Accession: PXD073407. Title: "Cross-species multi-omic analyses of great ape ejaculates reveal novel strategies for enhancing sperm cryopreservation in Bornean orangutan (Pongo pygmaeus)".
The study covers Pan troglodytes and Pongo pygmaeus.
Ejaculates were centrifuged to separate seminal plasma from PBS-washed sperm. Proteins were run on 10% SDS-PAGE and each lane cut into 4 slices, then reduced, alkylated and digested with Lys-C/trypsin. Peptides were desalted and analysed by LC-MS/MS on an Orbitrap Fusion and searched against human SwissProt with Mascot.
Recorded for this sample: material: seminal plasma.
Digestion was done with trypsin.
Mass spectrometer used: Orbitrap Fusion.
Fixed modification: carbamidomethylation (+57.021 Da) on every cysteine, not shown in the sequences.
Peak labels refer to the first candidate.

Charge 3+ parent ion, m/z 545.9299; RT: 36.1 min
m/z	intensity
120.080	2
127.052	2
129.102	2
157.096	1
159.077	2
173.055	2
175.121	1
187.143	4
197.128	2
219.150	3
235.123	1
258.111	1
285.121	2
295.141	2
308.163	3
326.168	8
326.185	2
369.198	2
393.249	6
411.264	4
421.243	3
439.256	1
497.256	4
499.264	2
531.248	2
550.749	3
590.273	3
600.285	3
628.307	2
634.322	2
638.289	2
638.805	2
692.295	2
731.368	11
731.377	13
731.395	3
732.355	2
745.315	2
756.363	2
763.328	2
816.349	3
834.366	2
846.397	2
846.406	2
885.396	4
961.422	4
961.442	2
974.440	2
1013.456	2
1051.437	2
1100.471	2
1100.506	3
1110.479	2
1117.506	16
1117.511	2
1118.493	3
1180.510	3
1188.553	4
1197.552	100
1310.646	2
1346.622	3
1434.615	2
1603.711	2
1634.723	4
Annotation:
m/z 499.264: y4
m/z 628.307: y5 +E
m/z 756.363: y6 +Q
m/z 885.396: y7 +E
m/z 1013.456: y8 +Q
m/z 1100.506: y9 +S
m/z 550.749: y9++
m/z 1197.552: y10 +P
m/z 1310.646: y11 +I
m/z 326.168: b3 +(pyro)-QIT
m/z 439.256: b4 +I
m/z 129.102: y1-H2O
m/z 1180.510: y10-NH3
m/z 590.273: y10-H2O++
m/z 308.163: b3-H2O
m/z 421.243: b4-H2O
m/z 197.128: a2
m/z 411.264: a4
m/z 258.111: int QE
Candidates, best first:
* (pyro)-QITIPSQEQEHSQK, very high, 99%
Modifications: cyclisation to pyroglutamate on the N-terminus
Molecular formula: C69H110N20O26
Precursor error: -13.5 ppm
Matched intensity: 52%
Probable second peptide in the scan: GDGTFVDAAASAGVDDPHQHGR (4+, m/z 545.74): b2 173.055, y1 175.121, y3 369.198, y4 497.256, y5 634.322, y6 731.368, b8 763.328, b9 834.366, y7 846.397, y8 961.422, y10 1117.511, y11 1188.553, y13 1346.622